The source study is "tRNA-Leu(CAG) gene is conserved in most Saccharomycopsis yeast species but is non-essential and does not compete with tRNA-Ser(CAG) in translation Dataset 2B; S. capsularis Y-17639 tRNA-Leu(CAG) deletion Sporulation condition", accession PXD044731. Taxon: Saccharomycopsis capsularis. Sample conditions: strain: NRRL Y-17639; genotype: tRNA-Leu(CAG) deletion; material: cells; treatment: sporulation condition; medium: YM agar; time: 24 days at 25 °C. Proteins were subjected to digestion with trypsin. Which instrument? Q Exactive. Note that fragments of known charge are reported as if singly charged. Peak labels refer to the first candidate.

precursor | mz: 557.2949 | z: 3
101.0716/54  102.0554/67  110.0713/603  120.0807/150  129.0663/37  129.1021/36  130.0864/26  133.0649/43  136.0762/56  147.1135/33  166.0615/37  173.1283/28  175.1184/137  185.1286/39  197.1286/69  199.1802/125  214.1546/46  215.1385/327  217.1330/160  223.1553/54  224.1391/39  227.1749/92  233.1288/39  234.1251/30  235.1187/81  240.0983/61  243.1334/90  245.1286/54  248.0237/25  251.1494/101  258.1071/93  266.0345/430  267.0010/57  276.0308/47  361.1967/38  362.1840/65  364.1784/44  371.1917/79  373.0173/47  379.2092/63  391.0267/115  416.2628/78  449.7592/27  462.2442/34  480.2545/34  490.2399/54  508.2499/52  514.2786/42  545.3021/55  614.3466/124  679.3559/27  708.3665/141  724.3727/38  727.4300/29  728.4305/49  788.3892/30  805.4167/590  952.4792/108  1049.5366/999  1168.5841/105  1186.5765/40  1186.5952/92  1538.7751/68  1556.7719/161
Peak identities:
- y1 +R, 175.1184
- y3 +QL, 416.2628
- y4 +E, 545.3021
- y5 +Y, 708.3665
- y6 +P, 805.4167
- y7 +F, 952.4792
- y8 +P, 1049.5366
- y9 +H, 1186.5952
- y12 +EQL, 1556.7719
- b2 +IE, 243.1334
- b3 +Q, 371.1917
- y6-NH3, 788.3892
- y9-H2O, 1168.5841
- y12-H2O, 1538.7751
- a2, 215.1385
- int PF-CO, 217.1330
- int LH-CO, 223.1553
- int HP, 235.1187
- int EQ-H2O, 240.0983
- int PF, 245.1286
- int LH, 251.1494
- int EQ, 258.1071
- int QLH, 379.2092
- int EQLH, 508.2499
- immonium Q, 101.0716
- immonium E, 102.0554
- immonium H, 110.0713
- immonium F, 120.0807
- immonium Y, 136.0762
Plausible peptides:
1) IEQLHPFPYEQLR (prob. 0.99)
Modifications: none; Elemental formula: C78H116N20O21; Intensity explained: 69%; Cleavages seen: 11 of 12; From protein: 2-oxoglutarate dehydrogenase, mitochondrial (DASC09_060480, A0AAV5QVJ2); Position in protein: 916-928; Stretches of unproven order: Q11-L12